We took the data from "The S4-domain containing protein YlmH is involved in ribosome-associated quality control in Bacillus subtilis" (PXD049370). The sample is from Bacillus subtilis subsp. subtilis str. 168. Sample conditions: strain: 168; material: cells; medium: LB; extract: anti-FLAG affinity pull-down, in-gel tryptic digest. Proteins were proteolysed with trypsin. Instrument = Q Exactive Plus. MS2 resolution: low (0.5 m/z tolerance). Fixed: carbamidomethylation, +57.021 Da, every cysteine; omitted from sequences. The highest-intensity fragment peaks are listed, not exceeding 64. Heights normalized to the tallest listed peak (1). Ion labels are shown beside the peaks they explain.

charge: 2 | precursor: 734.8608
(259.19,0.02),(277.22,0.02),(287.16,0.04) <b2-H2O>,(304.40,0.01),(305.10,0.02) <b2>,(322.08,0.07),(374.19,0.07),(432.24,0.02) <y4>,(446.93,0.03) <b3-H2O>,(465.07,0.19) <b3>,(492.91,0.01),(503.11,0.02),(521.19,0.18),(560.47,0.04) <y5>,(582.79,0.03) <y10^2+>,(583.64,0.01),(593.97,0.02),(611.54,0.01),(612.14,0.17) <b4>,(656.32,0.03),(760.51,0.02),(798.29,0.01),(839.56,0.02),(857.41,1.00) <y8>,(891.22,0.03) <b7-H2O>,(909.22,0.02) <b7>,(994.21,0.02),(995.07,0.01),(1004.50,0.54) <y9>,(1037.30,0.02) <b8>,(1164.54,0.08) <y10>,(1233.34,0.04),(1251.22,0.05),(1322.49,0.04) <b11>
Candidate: [+42.0106]-DFCFPSLQTIAK (0.85)
Elemental formula: C67H101N15O20S | Bond coverage: 6 of 11 | Source protein: Replication initiation factor RepA (repA, Q84BM6) | Observed mass: 1467.707 Da